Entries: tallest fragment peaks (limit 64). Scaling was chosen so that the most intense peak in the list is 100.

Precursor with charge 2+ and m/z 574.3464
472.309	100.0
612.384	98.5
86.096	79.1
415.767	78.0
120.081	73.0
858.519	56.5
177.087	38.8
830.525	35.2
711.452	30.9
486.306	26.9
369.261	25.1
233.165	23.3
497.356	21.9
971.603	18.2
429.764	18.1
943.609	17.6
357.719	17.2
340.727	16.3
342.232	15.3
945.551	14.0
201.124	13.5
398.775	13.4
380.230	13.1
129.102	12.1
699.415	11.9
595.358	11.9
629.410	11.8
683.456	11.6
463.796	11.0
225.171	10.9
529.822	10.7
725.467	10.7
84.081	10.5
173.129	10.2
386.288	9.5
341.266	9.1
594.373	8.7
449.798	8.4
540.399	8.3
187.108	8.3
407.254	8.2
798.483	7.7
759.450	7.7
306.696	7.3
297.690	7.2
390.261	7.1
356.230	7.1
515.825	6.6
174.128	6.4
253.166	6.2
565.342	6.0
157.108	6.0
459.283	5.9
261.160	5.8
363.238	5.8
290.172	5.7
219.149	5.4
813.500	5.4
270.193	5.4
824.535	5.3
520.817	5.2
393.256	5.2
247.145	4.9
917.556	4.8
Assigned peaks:
177.087: y(2) +SA
290.172: y(3) +I
270.193: b(2) +RL
369.261: b(3) +V
497.356: b(4) +K
612.384: b(5) +D
306.696: b(5)++
711.452: b(6) +V
356.230: b(6)++
858.519: b(7) +F
429.764: b(7)++
971.603: b(8) +I
486.306: b(8)++
529.822: b(9)++ +S
253.166: b(2)-NH3
594.373: b(5)-H2O
595.358: b(5)-NH3
297.690: b(5)-H2O++
520.817: b(9)-H2O++
341.266: a(3)
683.456: a(6)
830.525: a(7)
943.609: a(8)
565.342: p-H2O++
173.129: internal IS-CO
201.124: internal IS
219.149: internal VF-CO
233.165: internal FI-CO
247.145: internal VF
261.160: internal FI
84.081: Imm-K-NH3
86.096: Imm-L/I
120.081: Imm-F
Candidate: RLVKDVFISA
Posterior probability: 99%
Mods: none
Formula: C53H90N14O14
Monoisotopic mass: 1146.6761 Da
Intensity explained: 61%
Cleavages seen: 8 of 9
From protein: Proteasome subunit beta type-1 (PSMB1, P20618)
Species: Homo sapiens
Order not fixed by the main ion series: R1-L2

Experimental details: This one is from Homo sapiens. Sample conditions: run type: fraction series; strain: SK-N-MC expressing HLA-A*02:01; material: cells; health: Ewing sarcoma; treatment: interferon gamma; dose: 100 IU/mL; time: 24 h; extract: HLA class I peptides (bb7.2 immunoprecipitation); fraction: 1. Sample preparation did not include digestion with a protease. The peptide ions were fragmented by HCD; the mass spectrometer was Orbitrap Fusion.